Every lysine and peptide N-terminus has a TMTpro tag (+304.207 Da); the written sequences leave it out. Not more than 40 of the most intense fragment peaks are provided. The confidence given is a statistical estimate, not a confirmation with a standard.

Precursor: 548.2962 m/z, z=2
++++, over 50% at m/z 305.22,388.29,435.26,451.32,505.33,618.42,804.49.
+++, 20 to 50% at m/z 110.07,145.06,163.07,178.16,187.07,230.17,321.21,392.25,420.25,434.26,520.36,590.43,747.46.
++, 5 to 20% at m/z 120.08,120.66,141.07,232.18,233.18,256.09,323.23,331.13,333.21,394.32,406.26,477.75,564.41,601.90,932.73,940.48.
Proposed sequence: SLLEGEGS
Reliability: 0.99
Modified residues: only the fixed ones | Chemical formula: C40[13C]7H79N9[15N]2O18 | Bond coverage: 6 of 7 | Protein's organism: Homo sapiens | Measured neutral mass: 1094.578 Da | Termini: one end was not made by the enzyme
What each peak is:
b2 505.33
b3 618.42
intact tag 305.22
b5 804.49
b4 747.46
b1 392.25
y2-H2O 145.06
y2 163.07
y4-H2O 331.13

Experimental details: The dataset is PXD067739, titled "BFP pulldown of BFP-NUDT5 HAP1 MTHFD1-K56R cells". Sample species: Homo sapiens. The study looks for proteins that interact with NUDT5 by pulling down BFP-tagged NUDT5 from HAP1 cells carrying the MTHFD1 K56R mutation. Cells were grown in full IMDM, IMDM with dialysed FBS, or dialysed medium with adenosine; a catalytically inactive NUDT5 E112Q variant was also tested, and NUDT5 knockout cells served as control. Samples were in duplicate and multiplexed with TMT. Sample conditions: strain: HAP1; material: cells; genotype: MTHFD1 K56R; extract: BFP pulldown. The proteins underwent trypsin digestion. Fragmentation was carried out by HCD, with Orbitrap Fusion Lumos as the instrument.